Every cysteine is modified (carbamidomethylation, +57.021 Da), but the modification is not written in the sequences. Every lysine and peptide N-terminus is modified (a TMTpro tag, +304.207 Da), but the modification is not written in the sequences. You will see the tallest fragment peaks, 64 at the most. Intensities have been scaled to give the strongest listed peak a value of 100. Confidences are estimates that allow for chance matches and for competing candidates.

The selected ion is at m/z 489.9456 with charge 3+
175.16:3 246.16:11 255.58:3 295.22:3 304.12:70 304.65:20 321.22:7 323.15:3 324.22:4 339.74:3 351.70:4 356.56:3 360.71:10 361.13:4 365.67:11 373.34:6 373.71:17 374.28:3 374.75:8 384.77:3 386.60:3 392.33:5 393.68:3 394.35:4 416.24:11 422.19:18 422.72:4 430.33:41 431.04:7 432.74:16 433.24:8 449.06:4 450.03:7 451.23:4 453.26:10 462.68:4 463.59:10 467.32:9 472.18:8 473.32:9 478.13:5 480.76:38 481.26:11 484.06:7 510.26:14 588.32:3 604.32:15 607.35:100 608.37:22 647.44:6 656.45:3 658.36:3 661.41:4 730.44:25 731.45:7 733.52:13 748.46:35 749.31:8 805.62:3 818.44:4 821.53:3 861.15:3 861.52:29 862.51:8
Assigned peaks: 175.16 [y1]; 304.12 [y5^2+]; 360.71 [y6^2+]; 432.74 [y8^2+]; 481.26 [y9-H2O^2+]; 510.26 [y4]; 604.32 [b3]; 607.35 [y5]; 608.37 [y5 isotope]; 647.44 [b10^2+]; 661.41 [b4]; 730.44 [b5-H2O]; 731.45 [b5-H2O isotope]; 748.46 [b5]; 749.31 [b5 isotope]; 861.52 [b6]; 862.51 [b6 isotope]
Proposed peptide: IADGSLPPHTR, probability 99%
PTMs: only the fixed ones
Chemical formula: C58[13C]7H107N17[15N]2O19
Monoisotopic mass: 1466.8166 Da
Error: -1.1 ppm
Explained intensity: 51%
Bond coverage: 6 of 10
Neutral mass: 1466.815 Da
Order not fixed by the main ion series: I1-D3, P8-T10

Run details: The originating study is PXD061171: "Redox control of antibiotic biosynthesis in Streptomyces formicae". Source species: Streptomyces formicae. For digestion, trypsin was used. The peptide ions were fragmented by CID; the mass spectrometer was Orbitrap Eclipse. Fragments were measured at unit resolution, so match them within 0.5 m/z.